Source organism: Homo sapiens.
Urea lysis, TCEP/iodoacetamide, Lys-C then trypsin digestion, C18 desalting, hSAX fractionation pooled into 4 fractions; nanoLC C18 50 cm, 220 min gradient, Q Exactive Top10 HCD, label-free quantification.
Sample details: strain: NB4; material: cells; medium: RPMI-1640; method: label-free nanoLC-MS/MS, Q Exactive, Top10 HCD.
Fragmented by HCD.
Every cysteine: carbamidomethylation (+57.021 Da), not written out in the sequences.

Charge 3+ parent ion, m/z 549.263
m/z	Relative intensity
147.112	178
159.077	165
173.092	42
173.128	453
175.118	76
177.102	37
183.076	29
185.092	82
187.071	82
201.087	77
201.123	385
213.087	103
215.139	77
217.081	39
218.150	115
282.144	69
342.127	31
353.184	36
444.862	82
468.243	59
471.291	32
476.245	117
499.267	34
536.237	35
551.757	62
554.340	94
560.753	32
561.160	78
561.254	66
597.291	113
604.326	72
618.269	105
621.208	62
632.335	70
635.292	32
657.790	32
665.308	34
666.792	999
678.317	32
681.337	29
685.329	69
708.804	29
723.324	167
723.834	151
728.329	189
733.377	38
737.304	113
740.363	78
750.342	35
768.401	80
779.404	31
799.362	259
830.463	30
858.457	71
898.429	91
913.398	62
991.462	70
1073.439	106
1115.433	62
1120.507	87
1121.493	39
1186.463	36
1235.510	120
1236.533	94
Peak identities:
- y1 +K, 147.11
- y2 +A, 218.15
- y5 +KEE, 604.33
- y6 +E, 733.38
- y8 +EE, 991.46
- y9 +E, 1120.51
- y9^2, 560.75
- y10 +D, 1235.51
- y10^2, 618.27
- y11^2 +P, 666.79
- y11^3, 444.86
- y12^2 +I, 723.32
- b2 +SL, 201.12
- b8, 913.40
- b13^2, 750.34
- y9-H2O^2, 551.76
- y11-H2O^2, 657.79
- a2, 173.13
- int(EA-CO), 173.09
- int(EA-H2O), 183.08
- int(PD-CO), 185.09
- int(EA), 201.09
- int(PD), 213.09
- int(PDE), 342.13
First choice: SLIPDEEEEKEEAK (0.99)
Modified residues: none
Theoretical neutral mass: 1644.7730 Da
Matched intensity: 54%
Cleavages seen: 9 of 13
Source protein: Zinc finger CCHC domain-containing protein 17 (ZCCHC17, Q9NP64)
Protein positions: 156-169
Taxon: Homo sapiens